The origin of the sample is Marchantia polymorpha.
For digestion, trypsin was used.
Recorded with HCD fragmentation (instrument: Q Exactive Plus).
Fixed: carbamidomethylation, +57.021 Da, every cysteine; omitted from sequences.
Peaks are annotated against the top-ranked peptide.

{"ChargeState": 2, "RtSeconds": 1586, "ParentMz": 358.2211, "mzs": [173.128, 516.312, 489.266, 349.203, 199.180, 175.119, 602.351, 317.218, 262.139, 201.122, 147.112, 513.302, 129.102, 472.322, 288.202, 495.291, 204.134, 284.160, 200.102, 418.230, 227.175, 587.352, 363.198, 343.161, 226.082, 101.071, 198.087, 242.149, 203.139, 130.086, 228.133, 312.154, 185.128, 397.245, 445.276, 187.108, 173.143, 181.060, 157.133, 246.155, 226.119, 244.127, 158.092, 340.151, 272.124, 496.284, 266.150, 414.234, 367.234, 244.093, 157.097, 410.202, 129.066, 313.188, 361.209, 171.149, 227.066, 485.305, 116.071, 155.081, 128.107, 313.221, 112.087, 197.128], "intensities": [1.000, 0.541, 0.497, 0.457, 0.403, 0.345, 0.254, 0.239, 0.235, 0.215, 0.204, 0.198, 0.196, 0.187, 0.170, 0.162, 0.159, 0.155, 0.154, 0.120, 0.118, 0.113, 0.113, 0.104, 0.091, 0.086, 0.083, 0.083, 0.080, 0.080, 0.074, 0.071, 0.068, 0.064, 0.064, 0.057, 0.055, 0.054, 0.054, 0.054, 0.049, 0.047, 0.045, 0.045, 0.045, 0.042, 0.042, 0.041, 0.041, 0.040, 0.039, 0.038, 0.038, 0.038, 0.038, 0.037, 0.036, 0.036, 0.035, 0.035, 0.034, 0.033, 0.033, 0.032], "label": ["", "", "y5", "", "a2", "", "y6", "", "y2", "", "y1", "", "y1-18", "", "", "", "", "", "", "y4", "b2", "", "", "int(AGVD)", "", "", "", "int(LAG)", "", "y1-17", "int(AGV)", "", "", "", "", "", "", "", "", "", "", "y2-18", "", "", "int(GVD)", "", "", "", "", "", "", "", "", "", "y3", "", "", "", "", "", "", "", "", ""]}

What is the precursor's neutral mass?
(m/z − 1.00728) × 2 = 714.428 Da.

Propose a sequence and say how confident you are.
{"ILAGVDK": 0.99}

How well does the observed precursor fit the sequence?
Error +0.1 ppm vs. calculated m/z 358.2211.

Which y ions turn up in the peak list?
y1, y2, y3, y4, y5 and y6.

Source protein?
ABC transporter domain-containing protein (AXG93_531s1170, A0A176VP08), residues 151 to 157.

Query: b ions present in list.
b2.